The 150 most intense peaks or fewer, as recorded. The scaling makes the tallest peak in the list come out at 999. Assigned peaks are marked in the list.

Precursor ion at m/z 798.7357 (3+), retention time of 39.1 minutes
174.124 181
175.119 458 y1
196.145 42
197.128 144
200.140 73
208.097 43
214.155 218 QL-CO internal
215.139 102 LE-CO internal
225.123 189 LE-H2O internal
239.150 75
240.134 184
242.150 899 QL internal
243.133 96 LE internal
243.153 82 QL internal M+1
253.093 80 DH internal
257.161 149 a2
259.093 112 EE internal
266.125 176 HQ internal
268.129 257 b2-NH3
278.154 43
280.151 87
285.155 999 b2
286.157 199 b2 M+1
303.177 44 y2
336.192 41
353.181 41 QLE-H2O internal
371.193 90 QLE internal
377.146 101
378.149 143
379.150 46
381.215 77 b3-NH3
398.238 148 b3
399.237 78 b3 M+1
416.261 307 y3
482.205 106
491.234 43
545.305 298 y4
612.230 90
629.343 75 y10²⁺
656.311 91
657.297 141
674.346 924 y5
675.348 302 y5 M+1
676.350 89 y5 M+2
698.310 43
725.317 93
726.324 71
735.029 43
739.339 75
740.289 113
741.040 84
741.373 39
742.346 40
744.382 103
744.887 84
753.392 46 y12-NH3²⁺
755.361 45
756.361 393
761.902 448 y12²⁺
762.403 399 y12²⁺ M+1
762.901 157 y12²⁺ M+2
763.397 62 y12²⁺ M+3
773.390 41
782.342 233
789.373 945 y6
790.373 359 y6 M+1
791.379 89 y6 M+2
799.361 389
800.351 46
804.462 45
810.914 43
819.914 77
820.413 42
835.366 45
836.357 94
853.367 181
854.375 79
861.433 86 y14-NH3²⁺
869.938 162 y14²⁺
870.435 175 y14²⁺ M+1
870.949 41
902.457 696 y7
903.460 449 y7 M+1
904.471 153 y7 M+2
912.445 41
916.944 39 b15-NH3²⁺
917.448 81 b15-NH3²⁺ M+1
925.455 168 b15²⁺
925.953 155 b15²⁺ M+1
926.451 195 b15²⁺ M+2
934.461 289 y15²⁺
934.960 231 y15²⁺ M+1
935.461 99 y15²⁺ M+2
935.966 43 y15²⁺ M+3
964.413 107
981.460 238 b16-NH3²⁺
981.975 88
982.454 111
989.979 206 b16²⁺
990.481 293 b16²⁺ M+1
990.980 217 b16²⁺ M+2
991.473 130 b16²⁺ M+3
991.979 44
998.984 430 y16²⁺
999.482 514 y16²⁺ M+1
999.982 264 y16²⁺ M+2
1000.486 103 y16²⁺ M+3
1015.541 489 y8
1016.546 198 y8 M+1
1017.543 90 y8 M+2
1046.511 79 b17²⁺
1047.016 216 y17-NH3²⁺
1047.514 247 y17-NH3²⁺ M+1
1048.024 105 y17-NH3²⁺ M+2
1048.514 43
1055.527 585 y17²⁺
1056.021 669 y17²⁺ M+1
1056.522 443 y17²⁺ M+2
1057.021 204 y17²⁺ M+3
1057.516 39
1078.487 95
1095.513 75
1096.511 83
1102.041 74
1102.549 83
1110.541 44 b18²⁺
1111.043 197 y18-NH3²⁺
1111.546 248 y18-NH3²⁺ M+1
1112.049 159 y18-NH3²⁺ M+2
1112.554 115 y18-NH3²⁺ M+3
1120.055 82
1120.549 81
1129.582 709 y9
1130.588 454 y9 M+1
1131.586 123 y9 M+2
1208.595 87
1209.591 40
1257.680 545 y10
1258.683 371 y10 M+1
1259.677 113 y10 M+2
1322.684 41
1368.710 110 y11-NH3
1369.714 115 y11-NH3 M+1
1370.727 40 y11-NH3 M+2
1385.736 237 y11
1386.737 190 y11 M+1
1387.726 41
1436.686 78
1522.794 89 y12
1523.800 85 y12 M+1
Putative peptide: (+43.01)-LQLEETDHQKNLLDEELQR 0.99
Modifications: carbamylation on the N-terminus | Chemical formula: C100H164N30O38 | Theoretical neutral mass: 2393.1823 Da | Error: +1.2 ppm | Share of listed intensity explained: 79% | From protein: Plectin (PLEC, Q15149) | Neutral mass: 2393.185 Da

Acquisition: The sample originates from Homo sapiens. Sample conditions: material: lung tissue; clinical group: adjacent non-tumor lung; method: label-free LC-MS/MS, Q Exactive, basic reversed-phase fractionation; fraction: bRPLC fraction 06. Protein cleavage by trypsin. The experiment used HCD for fragmentation.